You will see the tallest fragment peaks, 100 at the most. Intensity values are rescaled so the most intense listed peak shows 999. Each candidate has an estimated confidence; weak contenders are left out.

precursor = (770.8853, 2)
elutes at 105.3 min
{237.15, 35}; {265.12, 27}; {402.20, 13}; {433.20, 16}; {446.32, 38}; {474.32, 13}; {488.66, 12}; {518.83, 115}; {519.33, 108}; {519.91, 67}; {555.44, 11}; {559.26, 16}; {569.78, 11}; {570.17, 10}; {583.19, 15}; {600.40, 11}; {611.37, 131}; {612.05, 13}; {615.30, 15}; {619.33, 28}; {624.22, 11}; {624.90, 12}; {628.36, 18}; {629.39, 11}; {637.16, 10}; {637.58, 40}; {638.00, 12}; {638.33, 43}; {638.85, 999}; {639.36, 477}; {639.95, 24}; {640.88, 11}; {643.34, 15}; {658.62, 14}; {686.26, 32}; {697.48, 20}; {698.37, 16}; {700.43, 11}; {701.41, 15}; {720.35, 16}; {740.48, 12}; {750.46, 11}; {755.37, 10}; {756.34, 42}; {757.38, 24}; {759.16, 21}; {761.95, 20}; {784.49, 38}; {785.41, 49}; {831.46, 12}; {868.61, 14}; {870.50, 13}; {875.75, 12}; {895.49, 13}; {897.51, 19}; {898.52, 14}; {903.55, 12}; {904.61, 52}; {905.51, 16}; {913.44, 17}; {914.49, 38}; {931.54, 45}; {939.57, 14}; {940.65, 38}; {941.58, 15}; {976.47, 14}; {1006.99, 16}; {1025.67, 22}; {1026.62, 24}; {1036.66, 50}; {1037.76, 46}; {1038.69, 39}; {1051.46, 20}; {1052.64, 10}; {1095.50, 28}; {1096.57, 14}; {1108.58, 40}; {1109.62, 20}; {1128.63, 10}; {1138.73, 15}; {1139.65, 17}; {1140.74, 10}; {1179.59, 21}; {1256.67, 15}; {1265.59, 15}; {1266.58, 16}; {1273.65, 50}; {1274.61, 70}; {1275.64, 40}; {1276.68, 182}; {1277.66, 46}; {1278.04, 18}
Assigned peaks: [(237.15, "a2"), (265.12, "b2"), (446.32, "y4"), (619.33, "b6-H2O"), (638.85, "y12++"), (761.95, "p-H2O++"), (904.61, "y8"), (905.51, "y8 isotope"), (1095.50, "b10"), (1096.57, "b10 isotope"), (1108.58, "y10"), (1109.62, "y10 isotope"), (1179.59, "y11"), (1276.68, "y12"), (1277.66, "y12 isotope")]
Plausible peptides: {"TYPAGFMDVIGIEK": "99%"}
PTMs: none; Formula: C71H109N15O21S; Precursor error: -5.4 ppm; Share of listed intensity explained: 40%; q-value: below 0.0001; Protein: 40S ribosomal protein S4 (AB1Y20_009861, A0AB34K5G3); Residues: 81-94; Measured neutral mass: 1539.756 Da; Order taken from the database: T1-Y2, G5-F6, M7-I10, G11-K14

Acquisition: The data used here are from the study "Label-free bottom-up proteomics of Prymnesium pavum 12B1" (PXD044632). Organism(s): Prymnesium parvum. Sample conditions: strain: 12B1; material: lyophilized cell pellet; extract: tryptic peptides (urea/SDS lysate). Digestion: trypsin. MS/MS on Orbitrap Fusion, fragmentation by CID. Fragments were measured at unit resolution, so match them within 0.5 m/z.